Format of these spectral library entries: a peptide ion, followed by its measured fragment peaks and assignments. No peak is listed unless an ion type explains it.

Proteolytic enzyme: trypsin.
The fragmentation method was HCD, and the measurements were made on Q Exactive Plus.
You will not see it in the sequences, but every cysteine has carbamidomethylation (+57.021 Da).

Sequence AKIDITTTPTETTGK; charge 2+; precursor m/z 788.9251
129.10 100 y1-H2O
130.08 7 y1-NH3
147.11 20 y1
183.11 6 b2-NH3
200.14 55 b2
204.13 7 y2
295.21 13 b3-H2O
305.18 9 y3
313.22 23 b3
406.23 15 y4
410.24 6 b4-H2O
428.25 25 b4
513.34 6 a5
541.33 13 b5
715.37 7 y7-H2O
733.37 57 y7
834.42 18 y8
844.48 5 b8
935.46 27 y9
1036.51 54 y10
1149.60 21 y11
1264.62 32 y12
1377.70 23 y13
Certainty: very strong, 99%

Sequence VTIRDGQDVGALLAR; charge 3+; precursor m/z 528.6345
173.13 35 a2
175.12 35 y1
183.11 10 b2-H2O
201.12 36 b2
228.13 10 internal-VGA
242.15 13 internal-GAL
246.15 11 y2
359.24 18 y3
472.32 20 y4
543.36 13 y5
585.33 12 b5
600.38 100 y6
742.91 13 y14^2+
770.42 10 b7
814.47 10 y8
885.44 70 b8
Certainty: very strong, 99%

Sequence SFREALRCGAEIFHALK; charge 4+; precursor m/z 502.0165
187.10 3 b3-H2O^2+
235.11 2 b2
285.13 7 internal-FH
304.18 6 internal-FR
308.18 5 y5^2+
322.19 5 internal-HAL
331.23 13 y3
356.17 10 internal-FHA
430.74 2 b7^2+
450.28 3 y4-H2O
468.29 16 y4
497.76 3 precursor-NH3^4+
498.01 3 precursor-NH3^4+ isotope
539.26 11 b9^2+
558.94 8 b14^3+
573.28 2 b5-H2O
574.78 25 b10^2+
582.62 5 b15^3+
591.29 2 b5
615.36 16 y5
639.30 100 b11^2+
687.33 2 b12-NH3^2+
695.85 25 b12^2+
704.37 3 b6
728.45 4 y6
760.37 3 b13-H2O^2+
769.38 48 b13^2+
Certainty: very strong, 99%